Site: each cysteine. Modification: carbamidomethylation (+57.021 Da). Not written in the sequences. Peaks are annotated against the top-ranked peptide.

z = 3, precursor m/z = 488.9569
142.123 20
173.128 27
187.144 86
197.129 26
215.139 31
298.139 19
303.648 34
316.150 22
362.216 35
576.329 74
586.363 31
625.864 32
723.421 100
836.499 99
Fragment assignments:
187.144 a2
197.129 b2-H2O
215.139 b2
298.139 int. VSE-H2O
316.150 int. VSE
362.216 y6++
576.329 y10++
586.363 y5
625.864 y11++
723.421 y6
Candidate peptides: {"LTVSEVLHQAVLR": "90%"}
Modifications: none | Formula: C65H113N19O19 | Bond coverage: 4 of 12 | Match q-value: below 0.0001 | Order not fixed by the main ion series: L1-T2, S4-L7, Q9-R13

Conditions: The sample derives from Amycolatopsis mediterranei S699. For digestion, trypsin was used. These spectra were measured on Q Exactive.